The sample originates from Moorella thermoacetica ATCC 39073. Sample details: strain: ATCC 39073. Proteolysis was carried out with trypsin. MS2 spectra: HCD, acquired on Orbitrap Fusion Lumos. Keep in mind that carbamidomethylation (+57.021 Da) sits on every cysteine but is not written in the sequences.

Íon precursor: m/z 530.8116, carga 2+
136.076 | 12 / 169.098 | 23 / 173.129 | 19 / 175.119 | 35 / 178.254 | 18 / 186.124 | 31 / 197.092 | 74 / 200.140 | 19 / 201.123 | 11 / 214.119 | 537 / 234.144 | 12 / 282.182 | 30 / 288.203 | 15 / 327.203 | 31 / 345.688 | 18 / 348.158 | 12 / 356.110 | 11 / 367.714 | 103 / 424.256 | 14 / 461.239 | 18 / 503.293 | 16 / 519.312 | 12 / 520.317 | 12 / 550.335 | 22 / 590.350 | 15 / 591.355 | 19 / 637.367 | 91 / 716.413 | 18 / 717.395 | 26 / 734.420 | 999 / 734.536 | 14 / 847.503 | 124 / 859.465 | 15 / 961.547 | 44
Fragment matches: y1 = 175.119, y4 = 550.335, y5 = 637.367, y6 = 734.420, y6^2 = 367.714, y7 = 847.503, y8 = 961.547, b2 = 214.119, b3 = 327.203, b4 = 424.256, y6-H2O = 716.413, y6-NH3 = 717.395, b2-NH3 = 197.092, a2 = 186.124, internal PSY = 348.158, internal IPSY = 461.239, Y immonium = 136.076
Peptide candidates:
  VNIPSYLVR [0.99]
Mods: none; Formula: C49H81N13O13; Matched intensity: 89%; Bond coverage: 6 of 8; Order taken from the database: Y6-V8